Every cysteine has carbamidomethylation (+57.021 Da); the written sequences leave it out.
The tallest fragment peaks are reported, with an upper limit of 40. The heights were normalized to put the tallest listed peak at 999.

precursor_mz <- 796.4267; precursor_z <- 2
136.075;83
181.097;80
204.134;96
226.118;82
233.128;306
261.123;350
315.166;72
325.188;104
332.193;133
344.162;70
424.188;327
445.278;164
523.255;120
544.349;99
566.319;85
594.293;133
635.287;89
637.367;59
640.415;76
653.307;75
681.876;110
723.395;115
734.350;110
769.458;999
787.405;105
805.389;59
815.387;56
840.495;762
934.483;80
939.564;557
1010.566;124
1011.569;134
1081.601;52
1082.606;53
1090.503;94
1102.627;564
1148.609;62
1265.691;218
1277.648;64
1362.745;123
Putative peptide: AGTPYYVAPQVLQGK
Certainty: high, 99%
Modified residues: none
Chemical formula: C74H114N18O21
Theoretical neutral mass: 1590.8406 Da
Error: -1.1 ppm
Explained intensity: 82%
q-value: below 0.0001
Observed mass: 1590.839 Da
Order taken from the database: A1-T3, P9-Q10, G14-K15
Explained peaks:
  136.075 imm(Y)
  204.134 y2
  226.118 PQ internal
  233.128 PY-CO internal
  261.123 PY internal
  315.166 y3-NH3
  325.188 PQV internal
  332.193 y3
  424.188 PYY internal
  445.278 y4
  523.255 PYYV internal
  544.349 y5
  594.293 PYYVA internal
  635.287 b6-H2O
  681.876 y12++
  723.395 y13-H2O++
  734.350 b7-H2O
  769.458 y7
  805.389 b8-H2O
  840.495 y8
  939.564 y9
  1102.627 y10
  1265.691 y11
  1362.745 y12

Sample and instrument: The sample analysed here came from Toxoplasma gondii ME49. Enzyme: trypsin. Source instrument: Orbitrap Eclipse.